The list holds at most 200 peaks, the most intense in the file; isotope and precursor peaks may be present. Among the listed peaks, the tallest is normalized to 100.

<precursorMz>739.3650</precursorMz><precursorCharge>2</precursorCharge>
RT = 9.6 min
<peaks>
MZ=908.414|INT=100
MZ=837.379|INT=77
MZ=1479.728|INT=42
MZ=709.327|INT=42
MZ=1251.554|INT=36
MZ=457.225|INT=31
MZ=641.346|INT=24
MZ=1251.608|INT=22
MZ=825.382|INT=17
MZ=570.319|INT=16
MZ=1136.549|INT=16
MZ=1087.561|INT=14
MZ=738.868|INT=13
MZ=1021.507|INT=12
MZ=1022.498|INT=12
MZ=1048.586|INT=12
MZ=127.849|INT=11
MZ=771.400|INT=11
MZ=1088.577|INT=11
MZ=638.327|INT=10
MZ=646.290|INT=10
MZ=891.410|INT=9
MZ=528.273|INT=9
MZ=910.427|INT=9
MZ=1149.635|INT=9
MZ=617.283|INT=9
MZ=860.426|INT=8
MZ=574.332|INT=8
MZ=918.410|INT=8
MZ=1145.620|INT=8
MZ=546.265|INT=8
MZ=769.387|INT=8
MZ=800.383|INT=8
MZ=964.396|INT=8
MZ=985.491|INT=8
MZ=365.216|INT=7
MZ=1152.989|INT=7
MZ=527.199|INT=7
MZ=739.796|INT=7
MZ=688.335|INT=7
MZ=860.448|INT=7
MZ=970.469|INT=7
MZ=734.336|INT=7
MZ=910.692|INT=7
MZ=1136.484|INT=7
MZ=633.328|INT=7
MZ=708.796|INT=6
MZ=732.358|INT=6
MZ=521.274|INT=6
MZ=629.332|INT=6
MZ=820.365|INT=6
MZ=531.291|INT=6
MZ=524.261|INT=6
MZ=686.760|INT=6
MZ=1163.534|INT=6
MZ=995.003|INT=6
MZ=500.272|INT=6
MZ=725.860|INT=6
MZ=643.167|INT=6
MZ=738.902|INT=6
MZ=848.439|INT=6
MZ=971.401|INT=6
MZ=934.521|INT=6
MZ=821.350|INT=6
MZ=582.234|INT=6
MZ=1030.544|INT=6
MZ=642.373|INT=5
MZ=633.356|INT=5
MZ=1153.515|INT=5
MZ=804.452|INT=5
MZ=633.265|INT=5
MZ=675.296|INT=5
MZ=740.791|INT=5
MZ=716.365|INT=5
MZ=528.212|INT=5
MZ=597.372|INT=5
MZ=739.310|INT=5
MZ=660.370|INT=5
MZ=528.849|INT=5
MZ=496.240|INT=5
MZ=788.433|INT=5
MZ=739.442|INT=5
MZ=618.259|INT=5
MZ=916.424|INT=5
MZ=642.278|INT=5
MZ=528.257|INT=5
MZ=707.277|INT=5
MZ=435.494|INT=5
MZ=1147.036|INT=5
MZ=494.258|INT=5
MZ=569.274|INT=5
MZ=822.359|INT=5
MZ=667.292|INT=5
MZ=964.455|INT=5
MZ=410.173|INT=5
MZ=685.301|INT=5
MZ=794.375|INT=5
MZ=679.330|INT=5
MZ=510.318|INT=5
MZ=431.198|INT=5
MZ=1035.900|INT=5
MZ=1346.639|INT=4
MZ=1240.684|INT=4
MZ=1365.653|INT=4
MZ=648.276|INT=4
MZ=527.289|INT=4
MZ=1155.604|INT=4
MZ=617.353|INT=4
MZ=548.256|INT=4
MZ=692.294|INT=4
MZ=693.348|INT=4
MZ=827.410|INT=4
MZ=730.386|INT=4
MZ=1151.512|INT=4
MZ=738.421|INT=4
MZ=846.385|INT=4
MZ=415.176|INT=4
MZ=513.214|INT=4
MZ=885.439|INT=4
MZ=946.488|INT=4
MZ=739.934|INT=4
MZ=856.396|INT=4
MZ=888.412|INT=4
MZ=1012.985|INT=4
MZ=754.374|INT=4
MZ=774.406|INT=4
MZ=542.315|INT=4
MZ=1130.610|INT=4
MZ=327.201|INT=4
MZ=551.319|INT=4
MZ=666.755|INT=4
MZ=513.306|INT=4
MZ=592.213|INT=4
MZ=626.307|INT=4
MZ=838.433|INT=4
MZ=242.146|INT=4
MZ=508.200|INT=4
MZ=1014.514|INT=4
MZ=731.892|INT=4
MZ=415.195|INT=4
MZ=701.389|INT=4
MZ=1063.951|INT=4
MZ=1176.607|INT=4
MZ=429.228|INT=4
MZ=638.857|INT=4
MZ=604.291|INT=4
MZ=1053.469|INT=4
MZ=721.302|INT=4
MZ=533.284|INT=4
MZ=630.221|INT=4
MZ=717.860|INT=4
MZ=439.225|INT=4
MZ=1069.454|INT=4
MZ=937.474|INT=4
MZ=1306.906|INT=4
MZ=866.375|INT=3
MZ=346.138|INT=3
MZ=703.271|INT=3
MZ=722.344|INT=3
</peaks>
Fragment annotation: 908.414 = y8, 837.379 = y7, 709.327 = y6, 1251.554 = y11, 457.225 = b4, 641.346 = b6, 570.319 = b5, 1136.549 = y10, 1021.507 = y9, 891.410 = y8-NH3, 617.283 = y11-H2O(2+), 546.265 = y5, 820.365 = y7-NH3, 528.257 = y5-H2O, 1346.639 = y12-H2O, 692.294 = y6-NH3, 542.315 = a5, 415.195 = y4-NH3, 439.225 = b4-H2O
Best candidate: ILDDLAQYNEAGR - 0.99
Modifications: none | Chemical formula: C63H100N18O23 | Precursor error: -3.7 ppm | Share of listed intensity explained: 33% | Protein's organism: Mus musculus | Precursor neutral mass: 1476.715 Da

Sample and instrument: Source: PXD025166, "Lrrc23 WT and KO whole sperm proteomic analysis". The sample is from Mus musculus. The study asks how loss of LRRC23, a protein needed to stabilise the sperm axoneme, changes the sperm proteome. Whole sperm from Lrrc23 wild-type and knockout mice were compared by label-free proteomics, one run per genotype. The sample: material: sperm; genotype: wild type; extract: urea lysate, trypsin digest. Digested with trypsin. Acquisition was done on timsTOF Pro.